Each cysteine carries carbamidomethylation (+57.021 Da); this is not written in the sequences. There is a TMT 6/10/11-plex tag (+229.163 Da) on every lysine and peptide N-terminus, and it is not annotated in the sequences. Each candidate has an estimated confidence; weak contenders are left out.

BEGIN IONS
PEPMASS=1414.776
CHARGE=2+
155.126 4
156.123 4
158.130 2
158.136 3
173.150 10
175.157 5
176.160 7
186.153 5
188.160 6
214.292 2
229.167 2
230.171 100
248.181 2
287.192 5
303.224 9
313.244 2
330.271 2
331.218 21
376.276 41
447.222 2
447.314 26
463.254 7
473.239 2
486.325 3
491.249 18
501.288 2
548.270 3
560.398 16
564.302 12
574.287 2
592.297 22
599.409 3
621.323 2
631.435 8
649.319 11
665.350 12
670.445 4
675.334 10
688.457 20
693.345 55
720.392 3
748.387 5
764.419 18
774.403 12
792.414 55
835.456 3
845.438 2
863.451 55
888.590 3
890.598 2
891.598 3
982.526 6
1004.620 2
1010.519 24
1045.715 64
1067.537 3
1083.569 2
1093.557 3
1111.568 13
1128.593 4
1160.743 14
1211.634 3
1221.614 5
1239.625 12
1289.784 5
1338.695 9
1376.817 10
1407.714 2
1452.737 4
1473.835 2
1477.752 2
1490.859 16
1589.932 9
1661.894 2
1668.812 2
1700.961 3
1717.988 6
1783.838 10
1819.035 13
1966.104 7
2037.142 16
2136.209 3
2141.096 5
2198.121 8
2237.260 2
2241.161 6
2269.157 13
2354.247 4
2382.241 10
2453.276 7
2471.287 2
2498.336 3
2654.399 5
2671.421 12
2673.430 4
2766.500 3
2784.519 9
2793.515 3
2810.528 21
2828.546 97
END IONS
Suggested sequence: TCTTVAFTQVNSEDKGALAK, probability 99%
Modified residues: only the fixed ones
Theoretical neutral mass: 2827.5358 Da
Order not fixed by the main ion series: none
Explained peaks:
ion	m/z
whole tag	230.171
a1	303.224
b1	331.218
y1	376.276
y2	447.314
a2	463.254
b2-18	473.239
KGA internal	486.325
b2	491.249
y3	560.398
a3	564.302
b3-18	574.287
b3	592.297
KGAL internal	599.409
y4	631.435
a4	665.350
b4-18	675.334
y5	688.457
b4	693.345
a5	764.419
b5-18	774.403
b5	792.414
a6	835.456
b6-18	845.438
b6	863.451
a7	982.526
b7	1010.519
y6	1045.715
a8	1083.569
b8-18	1093.557
b8	1111.568
y7	1160.743
a9	1211.634
b9-18	1221.614
b9	1239.625
y8	1289.784
b10	1338.695
y9	1376.817
b11	1452.737
y10-17	1473.835
y10	1490.859
y11	1589.932
b13	1668.812
y12-17	1700.961
y12	1717.988
b14	1783.838
y13	1819.035
y14	1966.104
y15	2037.142
y16	2136.209
b15	2141.096
b16	2198.121
y17	2237.260
a17	2241.161
b17	2269.157
a18	2354.247
b18	2382.241
b19	2453.276
y19	2498.336
p	2828.546

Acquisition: The sample comes from Homo sapiens. The sample: strain: iPSC line with NKX2-1 GFP and SFTPC tdTomato reporters; material: iPSC-derived alveolar epithelial type 2 cells; genotype: doxycycline-inducible KRAS G12D in AAVS1; extract: whole proteome; tmt mix: doxycycline vs vehicle. Proteolytic enzyme: trypsin. Spectra were acquired on Q Exactive HF-X. These are deconvoluted peaks, so an ion of higher charge, the precursor included, can appear at its 1+ m/z.